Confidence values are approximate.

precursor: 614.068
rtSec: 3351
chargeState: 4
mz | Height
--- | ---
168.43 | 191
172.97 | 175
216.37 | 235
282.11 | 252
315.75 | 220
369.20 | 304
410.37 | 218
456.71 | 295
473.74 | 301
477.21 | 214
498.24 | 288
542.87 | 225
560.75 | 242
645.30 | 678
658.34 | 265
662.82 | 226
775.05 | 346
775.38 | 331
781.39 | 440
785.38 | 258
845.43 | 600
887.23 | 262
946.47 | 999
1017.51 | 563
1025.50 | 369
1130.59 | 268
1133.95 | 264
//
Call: LGGSSSHQSALLANLATSLFEHGR
Est. probability: 0.90
Modifications: none | Elemental formula: C105H169N33O35 | Theoretical neutral mass: 2452.2459 Da | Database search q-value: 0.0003 | Organism: Mycolicibacterium smegmatis | Precursor neutral mass: 2452.243 Da | Residues the ladder does not order: L1-A10, A13-N14, S18-L19, H22-R24
Explained peaks: 369.20 is y3, 498.24 is y4, 645.30 is y5, 845.43 is y7, 946.47 is y8, 473.74 is y8(2+), 1017.51 is y9, 1130.59 is y10, 658.34 is y12(2+), 456.71 is b10(2+), 1025.50 is b11

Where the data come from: Taxonomy: Mycolicibacterium smegmatis. Conditions of this sample: material: cells; genotype: ApeB-FLAG; treatment: anhydrotetracycline induction; dose: 10 ng/mL anhydrotetracycline; time: exponential phase (6 h); medium: Middlebrook 7H9 with 0.2% glycerol and 0.05% Tween 80; extract: anti-FLAG immunoprecipitation eluate. Protease: trypsin. Mass spectrometer Orbitrap Fusion Lumos, fragmentation HCD.